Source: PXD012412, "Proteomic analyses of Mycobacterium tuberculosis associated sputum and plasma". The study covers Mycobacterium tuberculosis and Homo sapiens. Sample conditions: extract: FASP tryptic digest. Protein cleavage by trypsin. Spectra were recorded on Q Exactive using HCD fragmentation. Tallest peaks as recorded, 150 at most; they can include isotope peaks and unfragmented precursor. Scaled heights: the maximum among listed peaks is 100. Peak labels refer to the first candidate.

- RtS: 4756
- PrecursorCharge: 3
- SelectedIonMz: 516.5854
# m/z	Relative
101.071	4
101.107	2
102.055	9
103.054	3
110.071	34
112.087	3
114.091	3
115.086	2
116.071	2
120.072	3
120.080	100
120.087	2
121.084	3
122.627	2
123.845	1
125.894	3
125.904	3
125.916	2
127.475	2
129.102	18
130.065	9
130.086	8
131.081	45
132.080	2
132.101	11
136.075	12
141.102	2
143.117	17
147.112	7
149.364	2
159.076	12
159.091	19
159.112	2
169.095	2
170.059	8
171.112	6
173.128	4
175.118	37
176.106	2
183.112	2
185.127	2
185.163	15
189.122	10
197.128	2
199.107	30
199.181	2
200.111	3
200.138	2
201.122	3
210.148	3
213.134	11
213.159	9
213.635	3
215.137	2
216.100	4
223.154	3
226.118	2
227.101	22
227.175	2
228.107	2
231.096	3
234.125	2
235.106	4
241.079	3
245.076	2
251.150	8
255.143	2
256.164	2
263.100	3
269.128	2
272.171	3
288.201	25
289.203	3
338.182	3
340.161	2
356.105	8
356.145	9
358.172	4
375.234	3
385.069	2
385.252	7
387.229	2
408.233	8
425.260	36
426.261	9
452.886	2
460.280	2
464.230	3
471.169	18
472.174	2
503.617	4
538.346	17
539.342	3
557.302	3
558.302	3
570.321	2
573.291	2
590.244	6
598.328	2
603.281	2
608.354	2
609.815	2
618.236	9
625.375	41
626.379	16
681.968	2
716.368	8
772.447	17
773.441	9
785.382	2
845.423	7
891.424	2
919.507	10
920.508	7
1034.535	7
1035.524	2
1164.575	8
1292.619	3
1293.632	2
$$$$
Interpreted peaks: 175.12 -> y(1) +R, 288.20 -> y(2) +I, 425.26 -> y(3) +H, 213.13 -> y(3)^2, 538.35 -> y(4) +I, 625.38 -> y(5) +S, 772.45 -> y(6) +F, 919.51 -> y(7) +F, 1034.54 -> y(8) +D, 1292.62 -> y(10) +EE, 159.08 -> b(2) +SA, 408.23 -> y(3)-NH3, 608.35 -> y(5)-NH3, 573.29 -> y(9)-H2O^2, 131.08 -> a(2), 141.10 -> int(AP-CO), 169.10 -> int(AP), 173.13 -> int(SI-CO), 183.11 -> int(SI-H2O), 199.11 -> int(PE-CO), 201.12 -> int(SI), 223.15 -> int(IH-CO), 227.10 -> int(PE), 235.11 -> int(FS), 245.08 -> int(ED), 251.15 -> int(IH), 263.10 -> int(DF), 338.18 -> int(SIH), 356.15 -> int(PEE), 471.17 -> int(PEED), 618.24 -> int(PEEDF), 102.06 -> Imm-E, 110.07 -> Imm-H, 112.09 -> Imm-R-NH3, 120.08 -> Imm-F, 121.08 -> Imm-F isotope, 200.11 -> int(PE-CO) isotope, 213.64 -> y(3)^2 isotope, 289.20 -> y(2) isotope, 426.26 -> y(3) isotope, 472.17 -> int(PEED) isotope, 626.38 -> y(5) isotope, 920.51 -> y(7) isotope, 1293.63 -> y(10) isotope
Ranking:
1. SAPEEDFFSIHIR (confidence 0.99)
Modified residues: none
Molecular formula: C70H102N18O22
Mass error: -4.7 ppm
Cleavages seen: 10 of 12
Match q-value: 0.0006
Precursor neutral mass: 1546.734 Da